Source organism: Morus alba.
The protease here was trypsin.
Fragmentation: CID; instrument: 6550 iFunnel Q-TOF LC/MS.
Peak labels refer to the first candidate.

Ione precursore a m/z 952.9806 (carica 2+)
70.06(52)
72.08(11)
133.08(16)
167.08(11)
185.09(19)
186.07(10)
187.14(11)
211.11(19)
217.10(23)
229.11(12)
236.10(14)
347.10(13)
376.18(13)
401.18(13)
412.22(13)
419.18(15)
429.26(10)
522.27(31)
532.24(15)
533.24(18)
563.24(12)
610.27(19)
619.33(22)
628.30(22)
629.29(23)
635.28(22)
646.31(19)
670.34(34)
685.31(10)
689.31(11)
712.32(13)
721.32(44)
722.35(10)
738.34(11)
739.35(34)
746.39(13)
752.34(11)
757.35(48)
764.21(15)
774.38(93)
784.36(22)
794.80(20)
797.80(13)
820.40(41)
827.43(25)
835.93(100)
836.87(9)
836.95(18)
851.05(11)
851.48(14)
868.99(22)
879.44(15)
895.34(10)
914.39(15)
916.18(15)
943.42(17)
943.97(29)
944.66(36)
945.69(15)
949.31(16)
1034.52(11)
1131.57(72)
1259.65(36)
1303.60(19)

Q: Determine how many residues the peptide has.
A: Peptide length = 17 residues.

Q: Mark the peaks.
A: 70.06 -> P immonium; 401.18 -> b4-H2O; 412.22 -> internal PSNL; 533.24 -> b5; 628.30 -> b6-H2O; 629.29 -> b6-NH3; 646.31 -> b6; 721.32 -> y6; 757.35 -> b7-NH3; 774.38 -> b7; 820.40 -> y7; 827.43 -> y15-NH3 2+; 835.93 -> y15 2+; 879.44 -> y16 2+; 943.97 -> precursor-H2O 2+; 1034.52 -> y9; 1131.57 -> y10; 1259.65 -> y11

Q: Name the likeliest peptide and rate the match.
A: FSPSNLQPTIVSASWDR, firm

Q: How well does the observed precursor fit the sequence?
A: Compared with the calculated m/z (952.9787), the error amounts to +2.0 ppm.

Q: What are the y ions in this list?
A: y6, y7, y9, y10, y11, y15 and y16.

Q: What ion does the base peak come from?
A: m/z 835.93 corresponds to y15 2+, i.e. the last 15 residues (PSNLQPTIVSASWDR), charge 2+.

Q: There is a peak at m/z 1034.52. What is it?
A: The peak at m/z 1034.52 is the ion y9, which here means the last 9 residues (TIVSASWDR), charge 1+.